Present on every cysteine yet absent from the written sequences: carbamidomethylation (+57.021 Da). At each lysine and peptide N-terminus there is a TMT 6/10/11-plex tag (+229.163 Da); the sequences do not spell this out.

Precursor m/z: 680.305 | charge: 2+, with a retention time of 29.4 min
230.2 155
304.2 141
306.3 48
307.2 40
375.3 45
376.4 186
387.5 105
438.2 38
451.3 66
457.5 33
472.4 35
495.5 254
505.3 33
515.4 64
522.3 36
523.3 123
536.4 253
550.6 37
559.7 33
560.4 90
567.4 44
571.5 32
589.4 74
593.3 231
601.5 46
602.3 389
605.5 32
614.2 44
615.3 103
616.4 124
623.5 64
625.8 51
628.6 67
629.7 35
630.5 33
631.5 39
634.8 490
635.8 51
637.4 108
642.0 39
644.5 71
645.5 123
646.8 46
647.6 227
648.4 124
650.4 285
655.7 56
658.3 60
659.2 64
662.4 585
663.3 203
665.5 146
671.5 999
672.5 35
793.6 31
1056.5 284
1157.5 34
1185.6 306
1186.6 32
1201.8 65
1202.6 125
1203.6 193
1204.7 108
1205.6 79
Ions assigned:
| m/z | ion |
|---|---|
| 304.2 | y2 |
| 593.3 | y4 |
| 793.6 | y6 |
| 438.2 | b2 |
| 567.4 | b3 |
| 1056.5 | b7 |
| 1185.6 | b8 |
| 662.4 | b4-H2O |
| 1157.5 | a8 |
| 671.5 | precursor-H2O^2+ |
| 663.3 | b4-H2O iso1 |
| 1186.6 | b8 iso1 |
Potential peptides:
#1 GEELSCEER, carrying a sodium ion in place of a proton (+21.982 Da) at an undetermined site, probability 90%

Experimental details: The sample was sourced from Homo sapiens. Cleavage enzyme: trypsin. Acquisition: CID on Orbitrap Fusion Lumos. Fragment tolerance: 0.5 m/z.